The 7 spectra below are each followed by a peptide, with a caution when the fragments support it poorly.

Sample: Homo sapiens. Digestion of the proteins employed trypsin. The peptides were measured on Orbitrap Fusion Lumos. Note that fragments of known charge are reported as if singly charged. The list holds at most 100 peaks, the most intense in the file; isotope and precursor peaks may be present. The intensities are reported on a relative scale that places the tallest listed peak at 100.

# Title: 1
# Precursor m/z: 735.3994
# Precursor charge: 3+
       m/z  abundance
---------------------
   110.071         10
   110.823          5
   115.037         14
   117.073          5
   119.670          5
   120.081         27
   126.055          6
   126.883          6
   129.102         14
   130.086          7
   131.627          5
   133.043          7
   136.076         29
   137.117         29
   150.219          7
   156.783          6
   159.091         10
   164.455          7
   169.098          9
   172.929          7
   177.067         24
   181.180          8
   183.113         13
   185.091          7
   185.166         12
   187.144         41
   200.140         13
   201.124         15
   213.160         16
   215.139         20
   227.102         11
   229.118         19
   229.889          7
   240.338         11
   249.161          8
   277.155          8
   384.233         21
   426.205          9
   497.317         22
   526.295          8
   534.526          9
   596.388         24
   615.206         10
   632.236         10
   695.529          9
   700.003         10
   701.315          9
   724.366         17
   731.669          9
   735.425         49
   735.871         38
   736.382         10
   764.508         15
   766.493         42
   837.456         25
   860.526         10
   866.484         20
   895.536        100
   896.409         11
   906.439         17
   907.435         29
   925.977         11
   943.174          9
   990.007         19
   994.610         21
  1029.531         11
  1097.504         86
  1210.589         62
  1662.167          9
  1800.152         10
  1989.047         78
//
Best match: K(+8)LGGTIDDC(cam)ELVEGLVLTQK(+8)
Certainty: 90%
Error: +1.0 ppm; Matched intensity: 33%; From protein: T-complex protein 1 subunit delta (CCT4, P50991); Protein positions: 213-232; Residues the ladder does not order: K1-E10, G14-L15, T18-K20
Marked peaks: 133.043 is imm. C(cam) | 137.117 is y1-H2O | 249.161 is y4++ | 384.233 is y3 | 497.317 is y4 | 596.388 is y5 | 766.493 is y7 | 895.536 is y8 | 994.610 is y9 | 1097.504 is b10 | 1210.589 is b11

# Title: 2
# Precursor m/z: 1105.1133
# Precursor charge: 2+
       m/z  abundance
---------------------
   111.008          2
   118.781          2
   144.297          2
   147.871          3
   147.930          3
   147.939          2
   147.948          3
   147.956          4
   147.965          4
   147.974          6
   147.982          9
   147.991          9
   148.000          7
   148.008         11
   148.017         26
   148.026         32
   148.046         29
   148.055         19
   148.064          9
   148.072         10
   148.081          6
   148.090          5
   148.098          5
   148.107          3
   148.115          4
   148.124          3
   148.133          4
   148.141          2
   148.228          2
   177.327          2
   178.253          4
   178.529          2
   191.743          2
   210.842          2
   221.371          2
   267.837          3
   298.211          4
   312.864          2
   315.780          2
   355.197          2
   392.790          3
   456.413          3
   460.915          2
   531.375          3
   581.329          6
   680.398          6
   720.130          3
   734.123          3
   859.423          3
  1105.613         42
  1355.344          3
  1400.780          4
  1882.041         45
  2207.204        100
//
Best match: DIVPGDIVEIAVGDK(+8)VPADIR(+10)
Certainty: 45%
Marked peaks: 298.211 is y2 | 581.329 is y5 | 680.398 is y6 | 1400.780 is y13 | 1882.041 is y18

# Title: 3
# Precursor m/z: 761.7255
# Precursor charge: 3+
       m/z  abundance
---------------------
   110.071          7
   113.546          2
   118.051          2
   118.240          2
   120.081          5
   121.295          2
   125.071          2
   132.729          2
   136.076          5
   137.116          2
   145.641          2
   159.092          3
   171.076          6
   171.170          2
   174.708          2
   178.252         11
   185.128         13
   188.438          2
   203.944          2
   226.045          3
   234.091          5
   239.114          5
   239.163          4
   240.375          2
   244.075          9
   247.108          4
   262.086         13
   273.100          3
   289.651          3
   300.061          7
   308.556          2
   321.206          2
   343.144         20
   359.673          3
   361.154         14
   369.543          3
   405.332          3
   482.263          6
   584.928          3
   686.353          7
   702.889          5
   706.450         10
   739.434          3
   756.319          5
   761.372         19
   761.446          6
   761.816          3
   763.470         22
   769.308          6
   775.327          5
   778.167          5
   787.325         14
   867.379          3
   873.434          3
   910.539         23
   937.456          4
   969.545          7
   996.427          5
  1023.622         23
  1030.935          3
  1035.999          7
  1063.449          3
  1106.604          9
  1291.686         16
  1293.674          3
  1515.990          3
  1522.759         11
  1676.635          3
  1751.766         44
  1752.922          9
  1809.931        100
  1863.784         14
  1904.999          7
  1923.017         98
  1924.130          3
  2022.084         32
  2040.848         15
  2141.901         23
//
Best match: C(cam)TVIGGSGFLGQHMVEQLLAR(+10)
Certainty: 99%
Error: +0.3 ppm; Matched intensity: 48%; From protein: Sterol-4-alpha-carboxylate 3-dehydrogenase, decarboxylating (NSDHL, Q15738); Protein positions: 40-60; Residues the ladder does not order: C1-T2, G6-F9, G11-Q12, M14-V15, E16-A20
Marked peaks: 110.071 is imm. H | 120.081 is imm. F | 185.128 is y1 | 234.091 is a2 | 244.075 is b2-H2O | 262.086 is b2 | 343.144 is b3-H2O | 361.154 is b3 | 702.889 is y12++ | 739.434 is y6 | 969.545 is y8 | 1106.604 is y9 | 1291.686 is y11 | 1752.922 is y16 | 1809.931 is y17 | 1904.999 is y18-H2O | 1923.017 is y18 | 2022.084 is y19

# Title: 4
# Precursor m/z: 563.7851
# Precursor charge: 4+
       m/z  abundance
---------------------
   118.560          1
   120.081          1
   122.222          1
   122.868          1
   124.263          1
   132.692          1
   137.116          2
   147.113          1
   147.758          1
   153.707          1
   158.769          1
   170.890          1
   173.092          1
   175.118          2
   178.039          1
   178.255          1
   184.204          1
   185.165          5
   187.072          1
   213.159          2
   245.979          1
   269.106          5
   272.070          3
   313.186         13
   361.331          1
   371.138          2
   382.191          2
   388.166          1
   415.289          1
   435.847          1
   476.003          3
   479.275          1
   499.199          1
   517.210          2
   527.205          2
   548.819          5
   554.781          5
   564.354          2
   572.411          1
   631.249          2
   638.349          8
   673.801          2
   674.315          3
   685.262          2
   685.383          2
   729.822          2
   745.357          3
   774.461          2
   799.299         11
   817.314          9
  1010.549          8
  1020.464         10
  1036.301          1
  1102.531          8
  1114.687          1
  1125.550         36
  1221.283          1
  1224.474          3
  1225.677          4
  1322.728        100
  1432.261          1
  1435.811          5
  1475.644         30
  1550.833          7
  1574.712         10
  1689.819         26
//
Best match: QC(cam)VENADLPEGEK(+8)K(+8)PIDQR(+10)
Certainty: 99%
Error: -0.0 ppm; Matched intensity: 48%; From protein: 26S proteasome non-ATPase regulatory subunit 1 (PSMD1, Q99460); Protein positions: 111-129; Residues the ladder does not order: Q1-V3, G11-K13, P15-D17, Q18-R19
Marked peaks: 187.072 is int AD | 272.070 is b2-NH3 | 313.186 is y2 | 371.138 is b3-NH3 | 388.166 is b3 | 479.275 is y12+++ | 499.199 is b4-H2O | 517.210 is b4 | 548.819 is y9++ | 631.249 is b5 | 638.349 is y5 | 685.262 is b6-NH3 | 685.383 is int PEGEK(+8)K(+8) | 774.461 is y6 | 799.299 is b7-H2O | 817.314 is b7 | 1225.677 is y10 | 1322.728 is y11 | 1435.811 is y12 | 1550.833 is y13

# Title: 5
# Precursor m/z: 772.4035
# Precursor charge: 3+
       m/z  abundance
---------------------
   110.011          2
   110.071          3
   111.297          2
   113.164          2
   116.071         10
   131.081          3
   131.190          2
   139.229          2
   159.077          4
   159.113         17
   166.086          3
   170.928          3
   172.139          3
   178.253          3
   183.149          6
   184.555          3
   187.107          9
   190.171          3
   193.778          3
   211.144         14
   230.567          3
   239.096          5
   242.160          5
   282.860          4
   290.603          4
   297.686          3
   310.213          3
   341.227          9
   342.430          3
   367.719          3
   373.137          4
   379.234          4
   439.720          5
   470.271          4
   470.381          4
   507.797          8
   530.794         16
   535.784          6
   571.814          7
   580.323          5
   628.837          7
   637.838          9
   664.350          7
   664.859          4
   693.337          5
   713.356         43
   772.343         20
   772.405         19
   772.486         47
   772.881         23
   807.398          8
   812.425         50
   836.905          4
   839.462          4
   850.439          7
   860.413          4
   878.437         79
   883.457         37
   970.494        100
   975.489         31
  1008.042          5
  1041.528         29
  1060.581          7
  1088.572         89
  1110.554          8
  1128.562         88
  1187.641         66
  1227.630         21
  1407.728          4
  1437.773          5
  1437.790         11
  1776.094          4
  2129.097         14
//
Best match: SVDNR(+10)PQAPLVSASAVNEEVSK(+8)
Certainty: 99%
Error: +0.1 ppm; Matched intensity: 77%; From protein: Brefeldin A-inhibited guanine nucleotide-exchange protein 1 (ARFGEF1, Q9Y6D6); Protein positions: 1580-1601; Residues the ladder does not order: S1-V2, D3-Q7, N17-E18, S21-K22
Marked peaks: 131.081 is int SA-CO | 159.077 is int SA | 159.113 is a2 | 183.149 is int PL-CO | 187.107 is b2 | 211.144 is int PL | 242.160 is y2 | 310.213 is int PLV | 341.227 is y3 | 373.137 is int NEE | 439.720 is b8++ | 470.271 is y4 | 535.784 is b10-H2O++ | 628.837 is b12-H2O++ | 637.838 is b12++ | 664.350 is b13-H2O++ | 713.356 is y6 | 772.405 is prec+++ | 807.398 is b7 | 812.425 is y7 | 850.439 is b17-NH3++ | 878.437 is b8 | 883.457 is y8 | 970.494 is y9 | 975.489 is b9 | 1041.528 is y10 | 1060.581 is a10 | 1088.572 is b10 | 1110.554 is y11-H2O | 1128.562 is y11 | 1187.641 is b11 | 1227.630 is y12 | 1437.773 is y14 | 2129.097 is y20

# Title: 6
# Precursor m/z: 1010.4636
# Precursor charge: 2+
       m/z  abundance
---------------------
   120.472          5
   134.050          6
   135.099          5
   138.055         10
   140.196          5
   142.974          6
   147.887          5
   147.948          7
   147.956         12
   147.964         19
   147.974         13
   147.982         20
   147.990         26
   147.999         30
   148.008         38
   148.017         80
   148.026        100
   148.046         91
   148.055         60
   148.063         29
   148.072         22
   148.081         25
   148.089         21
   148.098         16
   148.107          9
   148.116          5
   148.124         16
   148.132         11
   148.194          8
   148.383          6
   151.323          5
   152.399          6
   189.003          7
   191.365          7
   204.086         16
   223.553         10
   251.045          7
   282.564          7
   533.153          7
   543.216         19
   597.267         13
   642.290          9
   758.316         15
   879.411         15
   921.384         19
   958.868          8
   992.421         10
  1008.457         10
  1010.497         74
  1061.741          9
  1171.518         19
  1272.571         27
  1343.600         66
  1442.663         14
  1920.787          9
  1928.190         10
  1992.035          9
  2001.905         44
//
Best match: QYGQTVATYESC(cam)STAAFK(+8)
Certainty: 90%
Error: -0.4 ppm; Matched intensity: 13%; From protein: Carnitine O-palmitoyltransferase 2, mitochondrial (CPT2, P23786); Protein positions: 478-495; Residues the ladder does not order: Q1-T5, S11-K18
Marked peaks: 879.411 is y8 | 1008.457 is y9 | 1171.518 is y10 | 1272.571 is y11 | 1343.600 is y12 | 1442.663 is y13

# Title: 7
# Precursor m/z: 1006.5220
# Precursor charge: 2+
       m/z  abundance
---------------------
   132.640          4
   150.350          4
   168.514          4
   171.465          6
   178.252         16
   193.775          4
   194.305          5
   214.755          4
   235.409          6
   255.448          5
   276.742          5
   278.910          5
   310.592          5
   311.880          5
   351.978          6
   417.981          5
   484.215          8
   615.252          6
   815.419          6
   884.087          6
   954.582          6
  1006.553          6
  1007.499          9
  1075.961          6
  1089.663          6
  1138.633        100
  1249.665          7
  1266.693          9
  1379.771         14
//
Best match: AGGSASAMLQPLLDNQVGFK(+8)
Certainty: 60%
Marked peaks: 484.215 is b7-H2O | 615.252 is b8-H2O | 815.419 is y7 | 1138.633 is y10 | 1249.665 is y11-NH3 | 1266.693 is y11 | 1379.771 is y12